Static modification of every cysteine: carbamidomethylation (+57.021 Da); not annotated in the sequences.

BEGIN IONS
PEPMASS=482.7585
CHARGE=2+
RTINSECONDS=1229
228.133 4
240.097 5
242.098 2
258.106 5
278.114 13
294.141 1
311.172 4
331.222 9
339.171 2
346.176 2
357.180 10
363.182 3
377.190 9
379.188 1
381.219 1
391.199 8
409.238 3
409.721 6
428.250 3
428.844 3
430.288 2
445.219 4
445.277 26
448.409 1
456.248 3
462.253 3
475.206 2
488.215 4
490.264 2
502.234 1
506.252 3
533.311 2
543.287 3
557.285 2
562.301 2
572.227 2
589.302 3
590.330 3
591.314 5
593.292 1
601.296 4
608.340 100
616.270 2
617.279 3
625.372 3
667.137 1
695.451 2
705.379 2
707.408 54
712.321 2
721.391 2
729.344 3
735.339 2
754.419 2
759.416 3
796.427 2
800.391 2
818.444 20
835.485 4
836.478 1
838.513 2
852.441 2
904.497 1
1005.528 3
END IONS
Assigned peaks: y5 (608.340); y6 (707.408); y4 (445.277); y7-NH3 (818.444); internal-YN (278.114); b3 (357.180); internal-QVY (391.199); y7-NH3++ (409.721); b2 (258.106); y5-NH3 (591.314); b2-H2O (240.097); internal-QV (228.133); y4-NH3 (428.250); internal-VYNL (490.264); b7-H2O (800.391); b5-H2O (616.270); b4-H2O (502.234)
Putative peptide: EQVYNLAK
Confidence: fairly confident, 90%
Mass error: -0.1 ppm | Intensity explained: 68% | Precursor neutral mass: 963.502 Da

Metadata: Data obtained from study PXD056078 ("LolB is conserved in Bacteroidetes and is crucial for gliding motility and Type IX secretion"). organism=Flavobacterium johnsoniae. The proteins were cleaved with trypsin. The experiment used timsTOF Pro as its mass spectrometer.